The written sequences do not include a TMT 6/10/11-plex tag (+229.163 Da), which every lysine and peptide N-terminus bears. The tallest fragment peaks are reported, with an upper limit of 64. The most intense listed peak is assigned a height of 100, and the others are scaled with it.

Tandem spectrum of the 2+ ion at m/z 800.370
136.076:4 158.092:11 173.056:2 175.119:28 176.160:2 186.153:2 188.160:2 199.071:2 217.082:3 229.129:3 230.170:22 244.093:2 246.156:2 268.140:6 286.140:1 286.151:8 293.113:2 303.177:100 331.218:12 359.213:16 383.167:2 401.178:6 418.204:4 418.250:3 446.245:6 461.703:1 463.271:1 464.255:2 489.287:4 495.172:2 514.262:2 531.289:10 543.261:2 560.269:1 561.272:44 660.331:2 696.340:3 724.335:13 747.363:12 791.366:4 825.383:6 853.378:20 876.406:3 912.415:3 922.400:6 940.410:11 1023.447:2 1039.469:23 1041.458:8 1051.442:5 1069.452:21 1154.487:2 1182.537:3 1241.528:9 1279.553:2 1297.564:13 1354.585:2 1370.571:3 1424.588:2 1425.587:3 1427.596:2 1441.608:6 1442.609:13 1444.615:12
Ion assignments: 175.119 is y(1), 246.156 is y(2), 303.177 is y(3), 418.204 is y(4), 531.289 is y(5), 660.331 is y(6), 747.363 is y(7), 876.406 is y(8), 1039.469 is y(9), 1154.487 is y(10), 1241.528 is y(11), 359.213 is b(1), 446.245 is b(2), 561.272 is b(3), 724.335 is b(4), 853.378 is b(5), 940.410 is b(6), 1069.452 is b(7), 1182.537 is b(8), 1297.564 is b(9), 1354.585 is b(10), 158.092 is y(1)-NH3, 229.129 is y(2)-NH3, 286.151 is y(3)-NH3, 401.178 is y(4)-NH3, 514.262 is y(5)-NH3, 543.261 is b(3)-H2O, 922.400 is b(6)-H2O, 1051.442 is b(7)-H2O, 1279.553 is b(9)-H2O, 331.218 is a(1), 418.250 is a(2), 696.340 is a(4), 825.383 is a(5), 912.415 is a(6), 1041.458 is a(7), 791.366 is precursor-H2O^2, 173.056 is internal DG, 199.071 is internal ES-H2O, 217.082 is internal ES, 244.093 is internal DGA, 286.140 is internal IDG, 293.113 is internal YE, 495.172 is internal SDYE, 136.076 is immonium Y, 230.170 is tag ion
Interpretation: ESDYESEIDGAR (near certain, 99%)
Mods: only the fixed ones
Calculated monoisotopic mass: 1598.7263 Da
Cleavages seen: 11 of 11
Neutral mass: 1598.725 Da
Order not shown by the fragments: none

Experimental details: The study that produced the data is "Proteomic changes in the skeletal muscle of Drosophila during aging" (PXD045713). In terms of species, the sample is from Drosophila melanogaster. The sample: run type: fraction series; strain: w1118; material: thorax (skeletal muscle), male; mixed conditions: age 1 week and 8 weeks; fraction: 9. Enzyme used for proteolysis: trypsin. For these measurements the instrument was Orbitrap Fusion and fragmentation was done by HCD.